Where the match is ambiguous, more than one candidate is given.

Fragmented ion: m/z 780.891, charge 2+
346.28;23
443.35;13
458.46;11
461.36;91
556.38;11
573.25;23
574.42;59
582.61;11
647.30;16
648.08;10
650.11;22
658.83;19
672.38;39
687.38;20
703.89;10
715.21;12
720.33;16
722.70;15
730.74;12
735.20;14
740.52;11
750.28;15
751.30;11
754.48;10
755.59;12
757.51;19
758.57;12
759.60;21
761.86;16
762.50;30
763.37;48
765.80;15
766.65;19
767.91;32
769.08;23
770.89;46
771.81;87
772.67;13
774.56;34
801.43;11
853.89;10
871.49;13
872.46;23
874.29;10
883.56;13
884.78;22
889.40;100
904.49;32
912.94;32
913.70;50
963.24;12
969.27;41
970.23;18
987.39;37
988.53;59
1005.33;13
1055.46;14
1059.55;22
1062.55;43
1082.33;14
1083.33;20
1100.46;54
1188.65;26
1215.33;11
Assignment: MLQEAVDSLIDNGR, probability 99%
Calculated mass: 1559.7614 Da
Explained intensity: 46%
Bonds covered: 10 of 13
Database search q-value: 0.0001
Neutral mass: 1559.767 Da
Order not shown by the fragments: M1-L2, N12-R14
Peak labels: y3 at 346.28; y4 at 461.36; b5-NH3 or y5-H2O at 556.38; b5 at 573.25; y5 at 574.42; y12(2+) at 658.83; b6 at 672.38; y6 at 687.38; precursor-H2O(2+) at 771.81; y7 at 774.56; y8-H2O at 871.49; y8-NH3 at 872.46; b8 at 874.29; y8 at 889.40; b9 at 987.39; y9 at 988.53; y10 at 1059.55; b10 at 1100.46; y11 at 1188.65

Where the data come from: The protein sample was treated with trypsin for digestion. Expect fragment mass errors of up to 0.5 m/z.